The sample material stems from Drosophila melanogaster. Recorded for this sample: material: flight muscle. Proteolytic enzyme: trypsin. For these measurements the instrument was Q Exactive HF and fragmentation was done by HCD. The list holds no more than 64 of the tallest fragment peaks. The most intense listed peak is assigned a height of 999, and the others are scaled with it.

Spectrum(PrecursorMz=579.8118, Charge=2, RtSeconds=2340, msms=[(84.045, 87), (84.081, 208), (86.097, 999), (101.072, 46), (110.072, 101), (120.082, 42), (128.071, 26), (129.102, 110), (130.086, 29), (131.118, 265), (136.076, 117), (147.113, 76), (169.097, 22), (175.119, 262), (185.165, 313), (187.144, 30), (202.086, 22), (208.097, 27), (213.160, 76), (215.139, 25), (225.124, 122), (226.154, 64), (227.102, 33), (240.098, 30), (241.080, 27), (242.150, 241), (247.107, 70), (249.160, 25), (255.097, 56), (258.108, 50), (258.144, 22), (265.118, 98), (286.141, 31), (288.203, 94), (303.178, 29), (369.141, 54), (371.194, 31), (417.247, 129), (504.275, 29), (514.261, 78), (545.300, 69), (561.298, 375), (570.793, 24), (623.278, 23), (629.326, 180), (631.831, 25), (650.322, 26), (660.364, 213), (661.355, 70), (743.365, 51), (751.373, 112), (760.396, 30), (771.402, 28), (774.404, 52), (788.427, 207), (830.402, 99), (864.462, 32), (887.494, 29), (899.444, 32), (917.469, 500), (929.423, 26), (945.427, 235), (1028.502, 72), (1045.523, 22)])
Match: LQEQVGSLER
ID confidence: 0.99
Formula: C48H83N15O18 | Monoisotopic mass: 1157.6041 Da | Error: +4.3 ppm | Share of listed intensity explained: 53% | Bond coverage: 8 of 9 | Source protein: Transport and Golgi organization protein 1 (Tango1, Q9VMA7) | Protein positions: 889-898 | Measured neutral mass: 1157.609 Da
Fragment assignments:
84.045 → imm(E-H2O)
86.097 → imm(L/I)
101.072 → imm(Q)
175.119 → y(1)+
225.124 → b(2)-NH3+
240.098 → int QE-H2O
242.150 → b(2)+
258.108 → int QE
258.144 → int GSL
371.194 → b(3)+
417.247 → y(3)+
504.275 → y(4)+
514.261 → y(9)-H2O++
561.298 → y(5)+
570.793 → p-H2O++
660.364 → y(6)+
771.402 → y(7)-NH3+
788.427 → y(7)+
899.444 → y(8)-H2O+
917.469 → y(8)+
1028.502 → y(9)-NH3+
1045.523 → y(9)+